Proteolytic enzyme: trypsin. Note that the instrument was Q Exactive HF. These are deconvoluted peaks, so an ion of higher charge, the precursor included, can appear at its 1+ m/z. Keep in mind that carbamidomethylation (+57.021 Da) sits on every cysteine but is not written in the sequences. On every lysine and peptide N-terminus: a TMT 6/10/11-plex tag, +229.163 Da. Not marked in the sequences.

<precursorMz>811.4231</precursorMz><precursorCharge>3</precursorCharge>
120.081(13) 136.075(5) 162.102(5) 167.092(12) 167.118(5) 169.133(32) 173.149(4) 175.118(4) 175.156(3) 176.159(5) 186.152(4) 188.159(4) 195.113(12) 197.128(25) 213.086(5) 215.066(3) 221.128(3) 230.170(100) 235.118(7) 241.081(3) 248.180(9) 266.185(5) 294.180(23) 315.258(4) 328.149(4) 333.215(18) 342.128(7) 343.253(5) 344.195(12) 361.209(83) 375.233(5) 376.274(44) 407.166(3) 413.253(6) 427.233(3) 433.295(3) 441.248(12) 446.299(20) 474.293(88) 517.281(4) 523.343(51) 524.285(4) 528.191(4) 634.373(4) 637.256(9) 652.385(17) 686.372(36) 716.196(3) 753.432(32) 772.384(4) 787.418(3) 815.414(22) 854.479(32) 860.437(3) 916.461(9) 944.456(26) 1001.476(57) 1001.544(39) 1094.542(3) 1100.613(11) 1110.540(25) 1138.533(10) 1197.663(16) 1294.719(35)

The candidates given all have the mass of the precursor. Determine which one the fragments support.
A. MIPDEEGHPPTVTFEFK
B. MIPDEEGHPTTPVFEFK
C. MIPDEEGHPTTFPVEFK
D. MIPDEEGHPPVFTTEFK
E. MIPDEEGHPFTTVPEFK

Option D, MIPDEEGHPPVFTTEFK. The counts of b and y ions that match are 13 for A, 12 for B, 12 for C, 16 for D and 12 for E.

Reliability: 99%
Marked peaks: 230.170 is tag ion, 474.293 is b(2), 361.209 is b(1), 1001.476 is b(7), 523.343 is y(2), 376.274 is y(1), 1001.544 is y(6), 686.372 is b(4), 1294.719 is y(9), 854.479 is y(5), 753.432 is y(4), 169.133 is int PV-CO, 944.456 is b(6), 197.128 is int PV, 1110.540 is a(8), 294.180 is int PPV, 815.414 is b(5), 446.299 is a(2), 333.215 is a(1), 652.385 is y(3), 1197.663 is y(8), 120.081 is imm(F), 441.248 is int PPVF, 195.113 is int PP, 344.195 is int PVF, 1100.613 is y(7), 1138.533 is b(8), 916.461 is a(6), 235.118 is int HP, 342.128 is int PDE, 167.118 is int PP-CO, 213.086 is int PD, 528.191 is int PDEEG, 634.373 is y(3)-H2O, 787.418 is a(5)